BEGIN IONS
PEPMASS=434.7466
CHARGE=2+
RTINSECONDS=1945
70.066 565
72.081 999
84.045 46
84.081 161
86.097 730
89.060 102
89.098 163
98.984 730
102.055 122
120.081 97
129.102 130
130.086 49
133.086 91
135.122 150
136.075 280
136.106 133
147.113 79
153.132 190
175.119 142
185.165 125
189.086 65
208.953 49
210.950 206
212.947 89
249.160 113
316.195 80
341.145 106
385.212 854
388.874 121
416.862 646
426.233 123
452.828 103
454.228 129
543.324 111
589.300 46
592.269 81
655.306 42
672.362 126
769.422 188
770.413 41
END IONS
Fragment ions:
imm V	72.081
y6++	385.212
imm L/I	86.097
imm P	70.066
imm Y	136.075
y1	153.132
y6	769.422
y1-H2O	135.122
y1-NH3	136.106
int PENI	454.228
y5	672.362
prec-NH3++	426.233
imm E	102.055
y4	543.324
int PEN	341.145
y2	316.195
imm E-H2O	84.045
Proposed peptide: VPENIYK(+6.02), 0.99
Matched intensity: 59%
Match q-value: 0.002
Protein's organism: Mus musculus
Measured neutral mass: 867.479 Da

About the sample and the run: The specimen is from Mus musculus. The study combines metabolic labelling of live mice with heavy lysine (K6) and proteomic profiling to measure protein turnover and abundance in brain and spinal cord. Mouse models of neurodegeneration (TgCRND8, App NL-F knockin, SOD1-G93A) at presymptomatic and symptomatic ages are compared with age-matched wild-type mice, and ageing wild-type mice are also compared. The sample: medium: heavy lysine (13C6-lysine) diet. Cleaved with trypsin. Peptides were fragmented with HCD and the spectra were recorded on Q Exactive.